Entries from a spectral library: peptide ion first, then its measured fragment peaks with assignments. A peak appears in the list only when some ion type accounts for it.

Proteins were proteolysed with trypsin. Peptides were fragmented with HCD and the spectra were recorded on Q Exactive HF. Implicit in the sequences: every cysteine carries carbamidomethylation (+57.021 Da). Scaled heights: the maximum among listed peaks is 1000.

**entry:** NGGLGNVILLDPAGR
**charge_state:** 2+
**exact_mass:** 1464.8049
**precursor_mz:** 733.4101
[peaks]
mz[172.072]=205 = b2
mz[175.119]=93 = y1
mz[228.135]=213 = internal GGL
mz[229.093]=435 = b3
mz[342.177]=69 = b4
mz[400.230]=1000 = y4
mz[496.216]=94 = b6-NH3
mz[515.256]=303 = y5
mz[595.280]=223 = b7-NH3
mz[628.345]=99 = y6
mz[741.426]=472 = y7
mz[854.511]=603 = y8
mz[953.579]=99 = y9
mz[1124.641]=286 = y11
Posterior probability: 0.99

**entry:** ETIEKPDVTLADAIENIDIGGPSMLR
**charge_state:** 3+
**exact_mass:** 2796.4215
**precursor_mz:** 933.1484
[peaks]
mz[175.119]=65 = y1
mz[215.137]=44 = internal TI
mz[258.143]=43 = internal EK
mz[288.203]=151 = y2
mz[300.155]=71 = internal LAD
mz[326.170]=70 = b3-H2O
mz[357.178]=62 = internal IEN
mz[473.223]=68 = b4
mz[601.315]=45 = b5
mz[603.325]=278 = y5
mz[656.832]=297 = b12++
mz[660.353]=407 = y6
mz[692.352]=207 = b13++
mz[717.371]=1000 = y7
mz[830.456]=306 = y8
mz[912.478]=75 = b8
mz[945.481]=823 = y9
mz[995.508]=62 = b9-H2O
mz[1013.510]=80 = b9
mz[1058.567]=210 = y10
mz[1126.597]=52 = b10
mz[1172.616]=309 = y11
mz[1284.631]=60 = y12-NH3
mz[1301.662]=290 = y12
mz[1383.686]=144 = b13
mz[1496.785]=45 = b14
Posterior probability: 0.99